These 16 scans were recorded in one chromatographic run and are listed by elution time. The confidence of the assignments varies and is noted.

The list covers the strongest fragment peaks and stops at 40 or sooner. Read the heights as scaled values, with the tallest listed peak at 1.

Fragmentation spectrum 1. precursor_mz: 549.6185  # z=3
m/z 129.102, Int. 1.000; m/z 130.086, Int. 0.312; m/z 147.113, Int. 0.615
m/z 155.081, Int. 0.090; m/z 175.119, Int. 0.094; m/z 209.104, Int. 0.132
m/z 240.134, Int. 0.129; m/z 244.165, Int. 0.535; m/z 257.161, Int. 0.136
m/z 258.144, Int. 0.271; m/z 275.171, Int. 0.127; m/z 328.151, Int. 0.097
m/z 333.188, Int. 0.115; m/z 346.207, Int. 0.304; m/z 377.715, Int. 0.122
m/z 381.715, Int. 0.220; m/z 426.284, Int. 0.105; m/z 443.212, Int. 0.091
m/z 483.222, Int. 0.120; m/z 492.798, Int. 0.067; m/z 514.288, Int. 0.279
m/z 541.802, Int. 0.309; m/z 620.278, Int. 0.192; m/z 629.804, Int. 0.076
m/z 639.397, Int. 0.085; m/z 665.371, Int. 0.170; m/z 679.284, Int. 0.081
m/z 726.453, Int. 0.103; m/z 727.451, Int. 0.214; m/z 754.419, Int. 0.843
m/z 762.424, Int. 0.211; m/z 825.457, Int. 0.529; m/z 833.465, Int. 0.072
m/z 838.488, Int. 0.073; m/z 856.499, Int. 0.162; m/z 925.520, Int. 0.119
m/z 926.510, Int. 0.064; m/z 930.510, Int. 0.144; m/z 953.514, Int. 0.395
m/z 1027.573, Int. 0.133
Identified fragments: y1 175.119 | b2 209.104 | internal PAA 240.134 | b3-18 328.151 | y7^2 333.188 | y8^2 381.715 | b8^2 443.212 | b4 483.222 | y11^2 514.288 | b5 620.278 | y7 665.371 | y8 762.424 | y9 833.465 | y10 930.510 | y11 1027.573
Top candidate: HAHHHPPAPPPAAGPR
Assignment confidence: 0.99
Other candidates: none found

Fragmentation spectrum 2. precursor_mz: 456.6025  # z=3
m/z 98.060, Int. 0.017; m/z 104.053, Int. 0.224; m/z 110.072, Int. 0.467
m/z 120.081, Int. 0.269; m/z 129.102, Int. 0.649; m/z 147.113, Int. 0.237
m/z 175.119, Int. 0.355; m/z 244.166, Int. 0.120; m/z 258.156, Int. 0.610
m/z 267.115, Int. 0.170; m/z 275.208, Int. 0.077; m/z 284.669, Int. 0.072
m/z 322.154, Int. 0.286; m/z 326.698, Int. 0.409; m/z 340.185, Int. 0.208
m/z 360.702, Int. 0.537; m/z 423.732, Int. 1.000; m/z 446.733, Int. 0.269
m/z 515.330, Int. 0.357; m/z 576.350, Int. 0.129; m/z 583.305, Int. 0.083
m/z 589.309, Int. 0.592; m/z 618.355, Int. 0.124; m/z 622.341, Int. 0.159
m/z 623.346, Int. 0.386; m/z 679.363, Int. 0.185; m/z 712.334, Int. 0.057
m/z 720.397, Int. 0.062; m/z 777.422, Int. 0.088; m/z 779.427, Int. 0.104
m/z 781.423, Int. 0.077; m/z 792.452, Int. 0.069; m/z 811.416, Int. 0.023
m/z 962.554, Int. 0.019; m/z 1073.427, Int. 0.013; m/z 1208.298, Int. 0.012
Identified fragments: Imm-M 104.053 | Imm-H 110.072 | y1-18 129.102 | y1 147.113 | y2 275.208 | b6^2 340.185 | y5 576.350 | b6 679.363 | b7 792.452 | b9 962.554
Top candidate: HRVTGQIVAMKK
Assignment confidence: 0.90
Other candidates: none found

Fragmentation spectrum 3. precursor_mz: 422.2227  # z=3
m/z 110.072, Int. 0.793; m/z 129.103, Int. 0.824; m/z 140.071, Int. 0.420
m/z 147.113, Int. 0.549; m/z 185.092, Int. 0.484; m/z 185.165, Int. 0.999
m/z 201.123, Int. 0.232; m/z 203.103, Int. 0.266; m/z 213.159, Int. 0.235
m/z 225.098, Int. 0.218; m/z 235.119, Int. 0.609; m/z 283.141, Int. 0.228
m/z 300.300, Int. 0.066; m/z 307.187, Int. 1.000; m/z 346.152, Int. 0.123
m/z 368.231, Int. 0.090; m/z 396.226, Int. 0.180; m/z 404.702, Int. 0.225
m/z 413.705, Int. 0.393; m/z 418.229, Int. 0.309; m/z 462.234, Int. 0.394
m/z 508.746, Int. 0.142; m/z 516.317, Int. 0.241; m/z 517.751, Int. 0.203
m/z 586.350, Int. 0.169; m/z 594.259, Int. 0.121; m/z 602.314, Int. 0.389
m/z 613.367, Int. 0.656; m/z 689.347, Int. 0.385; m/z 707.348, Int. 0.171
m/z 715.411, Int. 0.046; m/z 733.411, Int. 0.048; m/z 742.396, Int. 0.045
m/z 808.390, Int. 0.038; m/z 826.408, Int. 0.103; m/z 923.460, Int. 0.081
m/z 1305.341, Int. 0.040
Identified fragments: Imm-H 110.072 | y1-18 129.103 | y1 147.113 | internal SP 185.092 | a2 185.165 | b2 213.159 | internal HS 225.098 | internal PH 235.119 | y8-18^2 404.702 | y8^2 413.705 | y4 418.229 | y9^2 462.234 | y10-18^2 517.751 | y6 602.314 | y7 689.347 | b7-18 742.396 | y8-18 808.390 | y8 826.408 | y9 923.460
Top candidate: LVEPHSPSPSSK
Assignment confidence: 0.99
Other candidates: none found

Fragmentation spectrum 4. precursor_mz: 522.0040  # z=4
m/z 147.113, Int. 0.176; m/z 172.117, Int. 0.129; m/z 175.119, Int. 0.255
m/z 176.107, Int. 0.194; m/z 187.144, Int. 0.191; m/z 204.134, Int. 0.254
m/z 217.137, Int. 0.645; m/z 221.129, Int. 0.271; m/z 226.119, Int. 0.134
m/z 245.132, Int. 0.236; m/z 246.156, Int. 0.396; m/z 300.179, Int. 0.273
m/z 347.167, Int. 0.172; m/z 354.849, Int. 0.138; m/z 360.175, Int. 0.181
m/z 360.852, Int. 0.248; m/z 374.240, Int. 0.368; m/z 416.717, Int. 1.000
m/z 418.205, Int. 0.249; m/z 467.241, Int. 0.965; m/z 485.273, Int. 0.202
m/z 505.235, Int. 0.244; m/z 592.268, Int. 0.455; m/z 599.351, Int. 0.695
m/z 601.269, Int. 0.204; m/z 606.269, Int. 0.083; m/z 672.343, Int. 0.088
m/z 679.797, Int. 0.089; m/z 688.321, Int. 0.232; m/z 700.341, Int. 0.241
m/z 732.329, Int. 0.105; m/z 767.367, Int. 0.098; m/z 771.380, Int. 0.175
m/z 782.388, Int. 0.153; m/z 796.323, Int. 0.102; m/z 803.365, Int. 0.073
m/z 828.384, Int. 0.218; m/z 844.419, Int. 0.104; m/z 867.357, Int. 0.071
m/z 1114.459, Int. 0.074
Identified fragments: y1 147.113 | y2 204.134 | a2 217.137 | b2 245.132 | y6^2 300.179 | y4 374.240 | y5-17 485.273 | y6 599.351 | b11-18^2 606.269 | b12^2 679.797
Top candidate: MLEEKDHSASTEQPQGLGK
Assignment confidence: 0.90
Other candidates: none found

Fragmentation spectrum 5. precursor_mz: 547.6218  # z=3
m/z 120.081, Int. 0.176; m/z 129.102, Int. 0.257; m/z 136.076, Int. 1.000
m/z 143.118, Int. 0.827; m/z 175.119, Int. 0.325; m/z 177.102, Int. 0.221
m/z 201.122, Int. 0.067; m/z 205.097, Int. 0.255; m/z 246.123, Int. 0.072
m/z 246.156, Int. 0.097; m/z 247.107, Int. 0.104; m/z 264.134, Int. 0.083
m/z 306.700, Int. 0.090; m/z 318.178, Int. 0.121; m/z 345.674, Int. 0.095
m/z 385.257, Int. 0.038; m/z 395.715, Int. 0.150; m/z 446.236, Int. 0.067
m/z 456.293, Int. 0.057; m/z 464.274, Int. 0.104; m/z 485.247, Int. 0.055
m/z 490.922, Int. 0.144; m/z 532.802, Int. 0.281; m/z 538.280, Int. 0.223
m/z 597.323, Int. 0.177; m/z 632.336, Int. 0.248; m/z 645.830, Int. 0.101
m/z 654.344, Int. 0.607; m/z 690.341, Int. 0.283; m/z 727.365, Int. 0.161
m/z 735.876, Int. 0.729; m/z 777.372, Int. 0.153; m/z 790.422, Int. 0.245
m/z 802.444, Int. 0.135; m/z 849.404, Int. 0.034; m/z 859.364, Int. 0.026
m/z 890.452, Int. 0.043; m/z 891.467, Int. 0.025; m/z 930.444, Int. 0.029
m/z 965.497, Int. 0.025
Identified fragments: Imm-Y 136.076 | a2 143.118 | y1 175.119 | internal TV 201.122 | y5^2 306.700 | y3 385.257 | y4 456.293 | y8^2 464.274 | y12^3 490.922 | y9^2 532.802 | y10^2 597.323 | y11-17^2 645.830 | y11^2 654.344 | y12-17^2 727.365 | y12^2 735.876
Top candidate: GLYNEHTVDRAPLR
Assignment confidence: 0.99
Other candidates: none found

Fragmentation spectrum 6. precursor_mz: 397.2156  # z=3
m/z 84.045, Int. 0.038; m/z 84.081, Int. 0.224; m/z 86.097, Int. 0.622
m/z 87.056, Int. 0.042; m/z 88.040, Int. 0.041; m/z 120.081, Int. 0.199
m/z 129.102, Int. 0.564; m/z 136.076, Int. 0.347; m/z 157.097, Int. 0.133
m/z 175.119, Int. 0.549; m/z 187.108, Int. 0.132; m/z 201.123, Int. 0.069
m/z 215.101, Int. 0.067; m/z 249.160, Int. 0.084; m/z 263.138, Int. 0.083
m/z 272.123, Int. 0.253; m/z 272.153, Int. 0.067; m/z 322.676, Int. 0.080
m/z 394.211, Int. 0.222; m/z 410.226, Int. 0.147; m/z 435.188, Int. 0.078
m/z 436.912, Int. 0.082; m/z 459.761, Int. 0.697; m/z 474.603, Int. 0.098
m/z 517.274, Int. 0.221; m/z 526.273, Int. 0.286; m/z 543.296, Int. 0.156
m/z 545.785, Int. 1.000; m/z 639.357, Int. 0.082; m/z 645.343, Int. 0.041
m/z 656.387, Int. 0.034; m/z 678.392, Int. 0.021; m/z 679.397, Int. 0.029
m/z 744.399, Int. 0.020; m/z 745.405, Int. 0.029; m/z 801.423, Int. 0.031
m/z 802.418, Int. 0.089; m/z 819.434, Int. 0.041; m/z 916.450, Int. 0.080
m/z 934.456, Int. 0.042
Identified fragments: Imm-L/I 86.097 | Imm-D 88.040 | a2 129.102 | Imm-Y 136.076 | b2 157.097 | y1 175.119 | internal DV-28 187.108 | internal DV 215.101 | internal VY 263.138 | b3 272.123 | y4^2 272.153 | y6^2 410.226 | internal GDVY 435.188 | y7^2 459.761 | y8^2 517.274 | y4-17 526.273 | y4 543.296 | y9^2 545.785 | y5-17 639.357 | y5 656.387 | b7 744.399 | y6-17 802.418
Top candidate: VGDVYIPRDR
Assignment confidence: 0.99
Other candidates: none found

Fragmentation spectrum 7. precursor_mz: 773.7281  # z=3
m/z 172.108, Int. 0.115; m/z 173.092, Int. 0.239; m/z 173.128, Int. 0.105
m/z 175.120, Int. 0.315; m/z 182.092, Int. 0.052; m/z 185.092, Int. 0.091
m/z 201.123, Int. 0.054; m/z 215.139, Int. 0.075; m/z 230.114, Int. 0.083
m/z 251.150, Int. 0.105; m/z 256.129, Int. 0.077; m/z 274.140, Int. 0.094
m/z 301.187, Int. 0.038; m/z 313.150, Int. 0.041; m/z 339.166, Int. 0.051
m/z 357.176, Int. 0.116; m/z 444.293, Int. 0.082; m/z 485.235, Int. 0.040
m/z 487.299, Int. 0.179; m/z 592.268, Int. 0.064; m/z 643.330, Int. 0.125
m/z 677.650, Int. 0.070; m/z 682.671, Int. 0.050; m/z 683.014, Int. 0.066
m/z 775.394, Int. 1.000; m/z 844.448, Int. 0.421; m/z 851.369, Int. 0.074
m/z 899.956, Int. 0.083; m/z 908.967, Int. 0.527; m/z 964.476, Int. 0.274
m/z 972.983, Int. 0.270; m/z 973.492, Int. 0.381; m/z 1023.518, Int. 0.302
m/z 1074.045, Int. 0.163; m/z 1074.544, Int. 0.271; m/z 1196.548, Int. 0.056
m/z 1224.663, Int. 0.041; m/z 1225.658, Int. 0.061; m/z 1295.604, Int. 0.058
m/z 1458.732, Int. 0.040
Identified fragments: b2 173.092 | y1 175.120 | internal TQ 230.114 | b3-18 256.129 | b3 274.140 | b4-18 357.176 | b5-18 485.235 | y4 487.299 | y15^2 844.448 | y16-18^2 899.956 | y16^2 908.967 | y17-17^2 964.476 | y19^2 1074.045 | y19^2 13C 1074.544
Top candidate: TATTQETDGFQVKRPGDVNVR
Assignment confidence: 0.90
Other candidates: none found

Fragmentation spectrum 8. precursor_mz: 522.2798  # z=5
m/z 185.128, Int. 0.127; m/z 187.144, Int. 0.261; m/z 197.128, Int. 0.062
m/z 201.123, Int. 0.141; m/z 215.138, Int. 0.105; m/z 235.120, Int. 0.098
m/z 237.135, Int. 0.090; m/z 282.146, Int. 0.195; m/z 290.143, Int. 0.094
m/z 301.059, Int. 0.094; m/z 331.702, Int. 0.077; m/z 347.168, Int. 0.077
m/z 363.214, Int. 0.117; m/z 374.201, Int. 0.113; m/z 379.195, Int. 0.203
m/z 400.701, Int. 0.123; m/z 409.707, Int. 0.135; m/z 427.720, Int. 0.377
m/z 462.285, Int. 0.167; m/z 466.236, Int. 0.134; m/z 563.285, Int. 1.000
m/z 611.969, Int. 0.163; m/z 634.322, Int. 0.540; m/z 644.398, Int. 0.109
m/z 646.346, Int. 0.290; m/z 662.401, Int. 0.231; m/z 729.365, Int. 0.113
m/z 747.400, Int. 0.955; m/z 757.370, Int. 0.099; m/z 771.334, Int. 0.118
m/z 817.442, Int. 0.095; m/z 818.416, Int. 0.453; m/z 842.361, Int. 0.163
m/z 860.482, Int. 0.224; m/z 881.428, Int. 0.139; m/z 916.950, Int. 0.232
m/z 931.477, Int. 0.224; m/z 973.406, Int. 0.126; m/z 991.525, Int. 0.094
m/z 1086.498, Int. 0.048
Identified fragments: b6^2 331.702 | b3 363.214 | y6^2 374.201 | b4 462.285 | y5 646.346 | b6 662.401 | y6 747.400 | y7 860.482 | y15^2 881.428 | y16^2 916.950 | y8 991.525
Top candidate: KPHVVTIAGENRDAQMLTEDVKR
Assignment confidence: 0.90
Other candidates: none found

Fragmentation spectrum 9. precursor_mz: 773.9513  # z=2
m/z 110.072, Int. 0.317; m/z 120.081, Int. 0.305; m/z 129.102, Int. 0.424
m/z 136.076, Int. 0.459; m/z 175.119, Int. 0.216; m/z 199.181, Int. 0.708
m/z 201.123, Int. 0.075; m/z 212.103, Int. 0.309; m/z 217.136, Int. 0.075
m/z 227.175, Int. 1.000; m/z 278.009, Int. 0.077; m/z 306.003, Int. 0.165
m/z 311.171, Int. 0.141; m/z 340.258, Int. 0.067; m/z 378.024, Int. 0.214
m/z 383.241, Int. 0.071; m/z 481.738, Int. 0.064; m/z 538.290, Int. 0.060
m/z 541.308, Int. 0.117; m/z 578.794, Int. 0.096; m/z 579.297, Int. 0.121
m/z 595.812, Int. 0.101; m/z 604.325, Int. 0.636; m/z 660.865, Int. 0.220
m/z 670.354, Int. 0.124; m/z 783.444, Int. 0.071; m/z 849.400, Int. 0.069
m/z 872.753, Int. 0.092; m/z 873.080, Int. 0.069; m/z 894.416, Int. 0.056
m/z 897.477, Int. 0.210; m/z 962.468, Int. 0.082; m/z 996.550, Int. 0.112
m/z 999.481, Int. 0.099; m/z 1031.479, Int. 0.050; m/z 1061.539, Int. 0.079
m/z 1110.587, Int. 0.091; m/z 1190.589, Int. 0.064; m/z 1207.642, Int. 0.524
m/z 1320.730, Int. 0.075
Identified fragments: Imm-H 110.072 | y1-18 129.102 | a2 199.181 | internal PN 212.103 | b2 227.175 | internal PNV 311.171 | b3 340.258 | y3 383.241 | y5 541.308 | y11-17^2 595.812 | y11^2 604.325 | y12^2 660.865 | y6 670.354 | y7 783.444 | y8 897.477 | y9 996.550 | y10 1110.587 | y11 1207.642 | y12 1320.730
Top candidate: IILPNVNLESAHVK
Assignment confidence: 0.99
Other candidates: none found

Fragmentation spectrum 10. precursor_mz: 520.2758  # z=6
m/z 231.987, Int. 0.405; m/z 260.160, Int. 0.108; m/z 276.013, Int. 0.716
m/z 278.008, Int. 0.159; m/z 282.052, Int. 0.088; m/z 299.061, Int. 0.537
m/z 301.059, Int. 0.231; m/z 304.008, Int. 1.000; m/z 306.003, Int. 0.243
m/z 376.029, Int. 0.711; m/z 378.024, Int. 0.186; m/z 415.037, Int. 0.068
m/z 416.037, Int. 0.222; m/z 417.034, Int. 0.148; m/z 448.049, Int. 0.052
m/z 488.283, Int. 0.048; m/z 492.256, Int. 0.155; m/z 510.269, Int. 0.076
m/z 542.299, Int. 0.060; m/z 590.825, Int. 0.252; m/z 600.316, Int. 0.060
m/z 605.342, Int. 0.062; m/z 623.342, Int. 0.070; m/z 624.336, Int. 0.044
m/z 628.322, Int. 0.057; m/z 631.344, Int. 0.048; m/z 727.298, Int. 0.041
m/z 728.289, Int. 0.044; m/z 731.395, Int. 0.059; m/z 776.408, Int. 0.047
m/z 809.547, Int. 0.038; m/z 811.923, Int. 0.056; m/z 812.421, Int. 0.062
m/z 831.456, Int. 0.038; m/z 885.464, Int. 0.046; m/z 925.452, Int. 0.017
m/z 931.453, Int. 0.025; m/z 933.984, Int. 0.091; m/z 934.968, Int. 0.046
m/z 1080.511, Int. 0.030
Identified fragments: b5-18 492.256 | b5 510.269 | y9^2 542.299 | y10^2 590.825 | b6-18 605.342 | y13^2 776.408 | y14^2 811.923 | y14^2 13C 812.421 | y15^2 885.464 | y16^2 933.984
Top candidate: HSALTIPPAAGPHPFASFHPGLNPLERER
Assignment confidence: 0.90
Other candidates: none found

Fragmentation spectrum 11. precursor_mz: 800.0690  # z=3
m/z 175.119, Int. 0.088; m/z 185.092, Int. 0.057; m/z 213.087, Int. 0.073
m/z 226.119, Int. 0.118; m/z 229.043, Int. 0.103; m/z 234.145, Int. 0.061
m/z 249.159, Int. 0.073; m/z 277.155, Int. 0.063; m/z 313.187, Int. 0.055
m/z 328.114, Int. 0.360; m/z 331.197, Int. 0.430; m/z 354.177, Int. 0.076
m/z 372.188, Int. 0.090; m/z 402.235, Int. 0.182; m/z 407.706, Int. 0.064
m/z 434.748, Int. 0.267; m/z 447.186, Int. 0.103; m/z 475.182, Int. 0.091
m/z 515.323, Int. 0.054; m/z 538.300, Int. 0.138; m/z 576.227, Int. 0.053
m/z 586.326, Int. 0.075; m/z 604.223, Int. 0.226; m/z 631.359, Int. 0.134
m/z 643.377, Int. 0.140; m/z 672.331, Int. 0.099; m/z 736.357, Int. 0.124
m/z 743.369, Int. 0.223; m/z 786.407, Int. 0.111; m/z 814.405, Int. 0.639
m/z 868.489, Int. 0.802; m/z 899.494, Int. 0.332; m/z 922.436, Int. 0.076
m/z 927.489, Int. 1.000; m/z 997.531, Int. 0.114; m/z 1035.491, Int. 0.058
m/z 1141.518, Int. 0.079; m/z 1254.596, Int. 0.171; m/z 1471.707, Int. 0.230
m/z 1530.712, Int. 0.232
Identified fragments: internal PS 185.092 | internal PD 213.087 | internal PQ 226.119 | y2 234.145 | y5-18^2 249.159 | y3-18 313.187 | internal PDD 328.114 | y3 331.197 | internal PQGA 354.177 | b7^2 372.188 | y4 402.235 | b8^2 407.706 | y9^2 434.748 | internal PDDF 475.182 | y5 515.323 | internal PQGALA 538.300 | internal PDDFE 604.223 | y7 643.377 | b6 672.331 | y14^2 736.357 | b7 743.369 | a8 786.407 | b8 814.405 | y9 868.489 | a9 899.494 | b9 927.489 | y10 997.531 | b12 1254.596 | y14 1471.707 | b14 1530.712
Top candidate: RVGETEAALPDDFEPQGALAPSK
Assignment confidence: 0.99
Other candidates: none found

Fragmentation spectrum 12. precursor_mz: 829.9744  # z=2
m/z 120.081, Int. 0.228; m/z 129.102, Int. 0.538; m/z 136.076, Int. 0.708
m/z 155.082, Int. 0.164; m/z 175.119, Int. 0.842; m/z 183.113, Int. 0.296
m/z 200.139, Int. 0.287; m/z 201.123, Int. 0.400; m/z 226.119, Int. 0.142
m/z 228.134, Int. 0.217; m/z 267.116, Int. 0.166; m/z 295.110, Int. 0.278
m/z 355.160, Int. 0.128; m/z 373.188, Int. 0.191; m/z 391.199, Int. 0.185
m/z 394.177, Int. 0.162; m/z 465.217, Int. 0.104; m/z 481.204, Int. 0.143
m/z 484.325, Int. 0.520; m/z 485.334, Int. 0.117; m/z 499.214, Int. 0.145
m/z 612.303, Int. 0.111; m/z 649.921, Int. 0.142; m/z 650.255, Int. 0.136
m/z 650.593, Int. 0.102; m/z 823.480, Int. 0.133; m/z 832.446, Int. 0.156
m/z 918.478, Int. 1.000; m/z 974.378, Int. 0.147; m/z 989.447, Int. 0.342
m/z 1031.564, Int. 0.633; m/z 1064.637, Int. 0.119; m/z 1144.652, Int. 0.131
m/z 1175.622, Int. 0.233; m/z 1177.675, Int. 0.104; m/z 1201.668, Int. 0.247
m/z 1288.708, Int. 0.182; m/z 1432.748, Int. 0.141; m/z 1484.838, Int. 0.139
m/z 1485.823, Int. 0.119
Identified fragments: Imm-Y 136.076 | y1 175.119 | a2 267.116 | b2 295.110 | b3 394.177 | b4 465.217 | y4 484.325 | y7-17 823.480 | b10 1175.622 | b13 1484.838
Top candidate: YMVALQIAREPLVR
Assignment confidence: 0.90
Other candidates: none found

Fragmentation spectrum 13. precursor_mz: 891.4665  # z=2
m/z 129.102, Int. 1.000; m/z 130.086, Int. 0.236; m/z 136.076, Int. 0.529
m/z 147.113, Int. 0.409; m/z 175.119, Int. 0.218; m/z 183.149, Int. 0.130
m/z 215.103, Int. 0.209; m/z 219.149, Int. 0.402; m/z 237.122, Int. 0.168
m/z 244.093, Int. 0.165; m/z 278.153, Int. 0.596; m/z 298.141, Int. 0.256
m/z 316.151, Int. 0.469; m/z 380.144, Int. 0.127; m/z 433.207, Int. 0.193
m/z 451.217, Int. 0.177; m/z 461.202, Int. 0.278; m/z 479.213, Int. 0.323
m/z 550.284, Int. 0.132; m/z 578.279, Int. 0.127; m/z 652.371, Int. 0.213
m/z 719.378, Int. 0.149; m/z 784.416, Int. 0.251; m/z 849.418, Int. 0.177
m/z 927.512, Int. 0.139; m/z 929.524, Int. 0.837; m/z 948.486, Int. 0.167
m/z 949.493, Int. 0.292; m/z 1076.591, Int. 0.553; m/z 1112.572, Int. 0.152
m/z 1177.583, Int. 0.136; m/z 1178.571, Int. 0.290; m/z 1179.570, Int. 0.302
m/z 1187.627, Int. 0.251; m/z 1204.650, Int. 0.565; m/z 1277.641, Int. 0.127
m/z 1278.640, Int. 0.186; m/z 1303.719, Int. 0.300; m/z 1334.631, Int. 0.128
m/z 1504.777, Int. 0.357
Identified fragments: y1-18 129.102 | y1-17 130.086 | Imm-Y 136.076 | y1 147.113 | b2 215.103 | y2 278.153 | b3-18 298.141 | b3 316.151 | internal DTY 380.144 | a4 451.217 | b4-18 461.202 | b4 479.213 | a5 550.284 | b5 578.279 | y13^2 784.416 | y8 929.524 | y9 1076.591 | y10-17 1187.627 | y10 1204.650 | y11 1303.719 | b13 1504.777
Top candidate: VDTYVQFPLRGLDMK
Assignment confidence: 0.99
Other candidates: none found

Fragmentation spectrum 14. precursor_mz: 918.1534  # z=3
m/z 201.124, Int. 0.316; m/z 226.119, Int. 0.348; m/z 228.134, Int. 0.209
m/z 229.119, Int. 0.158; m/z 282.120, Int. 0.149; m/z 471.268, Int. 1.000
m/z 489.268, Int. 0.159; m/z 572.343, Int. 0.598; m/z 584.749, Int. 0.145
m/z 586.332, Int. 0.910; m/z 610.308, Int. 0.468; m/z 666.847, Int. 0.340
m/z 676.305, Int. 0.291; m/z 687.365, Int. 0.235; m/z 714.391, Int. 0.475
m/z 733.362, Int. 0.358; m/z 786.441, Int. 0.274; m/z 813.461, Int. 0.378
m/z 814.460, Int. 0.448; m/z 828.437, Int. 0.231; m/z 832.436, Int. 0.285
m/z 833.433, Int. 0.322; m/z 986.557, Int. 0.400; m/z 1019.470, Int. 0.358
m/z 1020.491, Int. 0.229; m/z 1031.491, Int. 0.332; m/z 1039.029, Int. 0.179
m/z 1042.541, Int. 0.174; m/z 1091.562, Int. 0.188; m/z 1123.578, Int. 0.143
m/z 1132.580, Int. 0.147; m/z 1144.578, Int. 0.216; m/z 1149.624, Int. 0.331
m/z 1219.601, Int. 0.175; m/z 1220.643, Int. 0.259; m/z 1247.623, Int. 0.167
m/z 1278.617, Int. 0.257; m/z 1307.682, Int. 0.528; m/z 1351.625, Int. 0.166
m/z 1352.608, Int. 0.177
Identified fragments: y2-17 201.124 | y5 572.343 | b11^2 610.308 | b12^2 666.847 | y6 687.365 | b13-18^2 714.391 | y7 786.441 | y9 986.557 | b9 1020.491 | b10 1091.562 | y10-17 1132.580 | y10 1149.624 | b11 1219.601 | y11 1220.643 | y12 1307.682
Top candidate: (-17.03)-QNSKDIHTLAQLISAYSLVDPEKAK
Assignment confidence: 0.90
Other candidates: none found

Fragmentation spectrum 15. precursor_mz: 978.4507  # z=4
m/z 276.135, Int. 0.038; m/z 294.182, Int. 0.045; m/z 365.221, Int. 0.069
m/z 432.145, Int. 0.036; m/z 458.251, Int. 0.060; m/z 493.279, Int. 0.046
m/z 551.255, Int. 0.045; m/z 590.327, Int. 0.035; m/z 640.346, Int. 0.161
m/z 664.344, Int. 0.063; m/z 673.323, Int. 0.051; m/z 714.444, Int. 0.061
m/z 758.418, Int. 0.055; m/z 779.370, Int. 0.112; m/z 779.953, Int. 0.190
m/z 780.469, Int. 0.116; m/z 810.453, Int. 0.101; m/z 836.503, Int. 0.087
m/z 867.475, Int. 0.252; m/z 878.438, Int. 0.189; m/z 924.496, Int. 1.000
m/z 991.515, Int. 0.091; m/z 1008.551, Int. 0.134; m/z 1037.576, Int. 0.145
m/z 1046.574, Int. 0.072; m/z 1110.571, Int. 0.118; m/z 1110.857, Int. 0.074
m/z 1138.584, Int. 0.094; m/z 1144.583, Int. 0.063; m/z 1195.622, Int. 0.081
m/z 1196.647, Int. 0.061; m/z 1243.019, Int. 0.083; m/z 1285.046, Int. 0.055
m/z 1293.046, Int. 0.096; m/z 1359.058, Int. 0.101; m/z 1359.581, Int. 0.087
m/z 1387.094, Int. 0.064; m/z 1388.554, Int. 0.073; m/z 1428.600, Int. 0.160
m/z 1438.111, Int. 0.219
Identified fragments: internal FQ 276.135 | y2 294.182 | y3 365.221 | b3 432.145 | y4 493.279 | y5 640.346 | y7 810.453 | y8 867.475 | y9 924.496 | y10 1037.576 | b22^2 1285.046 | b24^2 1387.094 | b25-18^2 1428.600
Top candidate: (+42.01)-MEEYAREPCPWRIVDDCGGAFTM(+15.99)GTIGGGIFQAFK
Assignment confidence: 0.75
Other candidates: (+42.01)-M(+15.99)EEYAREPCPWRIVDDCGGAFTMGTIGGGIFQAFK (0.10)

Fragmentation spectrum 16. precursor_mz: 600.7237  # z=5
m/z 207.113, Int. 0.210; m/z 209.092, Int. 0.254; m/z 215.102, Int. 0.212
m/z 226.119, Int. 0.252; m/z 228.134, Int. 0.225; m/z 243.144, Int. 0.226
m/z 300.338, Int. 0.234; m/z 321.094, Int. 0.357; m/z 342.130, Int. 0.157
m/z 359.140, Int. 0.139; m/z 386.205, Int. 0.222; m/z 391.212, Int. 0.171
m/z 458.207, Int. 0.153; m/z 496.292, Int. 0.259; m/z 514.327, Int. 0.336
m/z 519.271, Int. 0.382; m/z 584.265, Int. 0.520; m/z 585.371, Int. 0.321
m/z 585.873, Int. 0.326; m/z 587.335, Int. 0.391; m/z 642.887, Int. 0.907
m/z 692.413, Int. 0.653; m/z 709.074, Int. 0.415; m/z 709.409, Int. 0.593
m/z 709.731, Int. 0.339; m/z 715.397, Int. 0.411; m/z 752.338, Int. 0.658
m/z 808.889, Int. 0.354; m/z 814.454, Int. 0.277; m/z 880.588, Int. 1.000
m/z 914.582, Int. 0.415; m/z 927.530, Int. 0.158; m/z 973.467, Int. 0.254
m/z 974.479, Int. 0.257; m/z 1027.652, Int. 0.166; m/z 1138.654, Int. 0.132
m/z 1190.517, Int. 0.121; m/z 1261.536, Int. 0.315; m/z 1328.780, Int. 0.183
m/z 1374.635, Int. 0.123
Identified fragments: b2-17 226.119 | b2 243.144 | internal PED 342.130 | y9^2 514.327 | b5 584.265 | y11^2 585.371 | y11^2 13C 585.873 | y12^2 642.887 | y13^2 692.413 | y21^3 709.074 | y21^3 13C 709.409 | b14^2 752.338 | b15^2 808.889 | y8 914.582 | y9 1027.652
Top candidate: NKPEDYQGGRTGEAIVDAALSALRQLVK
Assignment confidence: 0.90
Other candidates: none found

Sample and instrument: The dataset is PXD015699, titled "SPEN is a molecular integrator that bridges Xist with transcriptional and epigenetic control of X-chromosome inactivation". The sample originates from Mus musculus. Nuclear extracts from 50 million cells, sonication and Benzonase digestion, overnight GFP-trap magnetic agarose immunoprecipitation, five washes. Sample details: material: nuclear extract; extract: GFP-trap immunoprecipitate. The peptides result from digestion with trypsin. Setup: Q Exactive HF-X, HCD.